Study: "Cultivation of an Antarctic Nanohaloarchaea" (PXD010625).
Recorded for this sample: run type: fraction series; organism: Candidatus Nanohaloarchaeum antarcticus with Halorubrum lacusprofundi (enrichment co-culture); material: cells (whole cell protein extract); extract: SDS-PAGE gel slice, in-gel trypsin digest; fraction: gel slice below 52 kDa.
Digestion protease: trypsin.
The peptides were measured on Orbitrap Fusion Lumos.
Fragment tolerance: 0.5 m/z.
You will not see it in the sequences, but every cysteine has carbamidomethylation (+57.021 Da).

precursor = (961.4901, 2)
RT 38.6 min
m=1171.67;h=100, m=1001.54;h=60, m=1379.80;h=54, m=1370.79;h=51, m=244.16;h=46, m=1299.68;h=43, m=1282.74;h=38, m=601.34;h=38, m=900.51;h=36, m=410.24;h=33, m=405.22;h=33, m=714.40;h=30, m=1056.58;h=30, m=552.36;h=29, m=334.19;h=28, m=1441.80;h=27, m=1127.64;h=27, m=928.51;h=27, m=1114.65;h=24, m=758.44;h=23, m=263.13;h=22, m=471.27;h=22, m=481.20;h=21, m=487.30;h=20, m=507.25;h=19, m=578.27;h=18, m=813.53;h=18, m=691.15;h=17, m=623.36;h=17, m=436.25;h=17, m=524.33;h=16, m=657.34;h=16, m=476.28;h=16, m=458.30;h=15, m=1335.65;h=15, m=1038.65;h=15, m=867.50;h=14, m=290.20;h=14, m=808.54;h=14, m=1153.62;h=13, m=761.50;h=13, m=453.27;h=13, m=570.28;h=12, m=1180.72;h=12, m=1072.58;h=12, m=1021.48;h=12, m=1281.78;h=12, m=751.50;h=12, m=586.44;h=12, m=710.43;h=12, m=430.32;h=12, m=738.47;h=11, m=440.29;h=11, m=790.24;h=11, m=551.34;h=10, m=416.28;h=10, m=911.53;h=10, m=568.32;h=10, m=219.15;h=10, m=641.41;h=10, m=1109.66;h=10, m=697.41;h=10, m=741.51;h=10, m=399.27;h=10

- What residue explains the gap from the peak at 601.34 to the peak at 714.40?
  With a residue mass of 113.08, leucine or isoleucine (L/I) matches the gap of 113.06.

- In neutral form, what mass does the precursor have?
  That works out to 1920.966 Da: (m/z − 1.00728) × 2.

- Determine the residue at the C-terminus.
  Lysine (K)

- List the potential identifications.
  FDFAAAQGLTSVINAGDPK, probability 0.99

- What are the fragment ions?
  * 244.16 = y(2)
* 263.13 = b(2)
* 399.27 = y(4)-NH3
* 410.24 = b(3)
* 416.28 = y(4)
* 453.27 = a(4)
* 481.20 = b(4)
* 487.30 = y(5)
* 524.33 = a(5)
* 552.36 = b(5)
* 586.44 = y(12)++
* 601.34 = y(6)
* 623.36 = b(6)
* 697.41 = y(7)-NH3
* 714.40 = y(7)
* 751.50 = b(7)
* 808.54 = b(8)
* 813.53 = y(8)
* 900.51 = y(9)
* 1001.54 = y(10)
* 1109.66 = b(11)
* 1114.65 = y(11)
* 1153.62 = y(12)-H2O
* 1171.67 = y(12)
* 1282.74 = y(13)-NH3
* 1299.68 = y(13)
* 1370.79 = y(14)
* 1441.80 = y(15)

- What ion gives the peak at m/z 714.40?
  The peak at m/z 714.40 is assigned to y(7), which represents the last 7 residues (INAGDPK), charge 1+.

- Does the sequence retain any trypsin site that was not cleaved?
  Count: 0.

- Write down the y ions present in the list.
  y2, y4, y5, y6, y7, y8, y9, y10, y11, y12, y13, y14 and y15.